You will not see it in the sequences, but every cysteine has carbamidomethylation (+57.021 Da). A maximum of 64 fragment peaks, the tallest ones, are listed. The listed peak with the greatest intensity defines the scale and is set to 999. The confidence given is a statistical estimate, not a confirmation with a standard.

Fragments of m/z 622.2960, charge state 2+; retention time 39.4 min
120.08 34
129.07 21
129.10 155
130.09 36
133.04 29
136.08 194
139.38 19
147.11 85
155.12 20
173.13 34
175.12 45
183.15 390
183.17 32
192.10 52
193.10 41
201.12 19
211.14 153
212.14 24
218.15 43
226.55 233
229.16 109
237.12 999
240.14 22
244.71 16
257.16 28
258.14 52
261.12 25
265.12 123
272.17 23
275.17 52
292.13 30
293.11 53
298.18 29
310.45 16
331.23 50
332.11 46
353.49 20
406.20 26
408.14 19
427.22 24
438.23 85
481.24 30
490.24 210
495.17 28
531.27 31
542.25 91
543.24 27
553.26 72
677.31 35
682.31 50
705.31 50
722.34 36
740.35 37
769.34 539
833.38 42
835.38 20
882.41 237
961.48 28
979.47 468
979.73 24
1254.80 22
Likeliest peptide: TYPLSEDYQK - 99%
PTMs: none; Calculated monoisotopic mass: 1242.5768 Da; Bond coverage: 8 of 9; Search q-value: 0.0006; Organism: Fervidobacterium changbaicum; Measured neutral mass: 1242.577 Da; Order not shown by the fragments: T1-Y2
What each peak is: y1-H2O (129.10), y1-NH3 (130.09), imm Y (136.08), y1 (147.11), internal LS-CO (173.13), internal PL-CO (183.15), internal LS (201.12), internal PL (211.14), a2 (237.12), y2-H2O (257.16), y2-NH3 (258.14), internal YP (261.12), b2 (265.12), y2 (275.17), internal YQ (292.13), internal PLS (298.18), internal SED (332.11), internal EDY (408.14), internal PLSE (427.22), y3 (438.23), y8-H2O++ (481.24), y8++ (490.24), internal SEDY (495.17), internal PLSED (542.25), y4 (553.26), y5 (682.31), internal PLSEDY (705.31), y6 (769.34), y7 (882.41), y8 (979.47)

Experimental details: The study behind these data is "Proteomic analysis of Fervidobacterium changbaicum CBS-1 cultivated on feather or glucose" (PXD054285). The sample originates from Fervidobacterium changbaicum. The sample: strain: CBS-1; genome: CP026721. Digestion: trypsin. Measurements were performed with Orbitrap Exploris 480 as the instrument.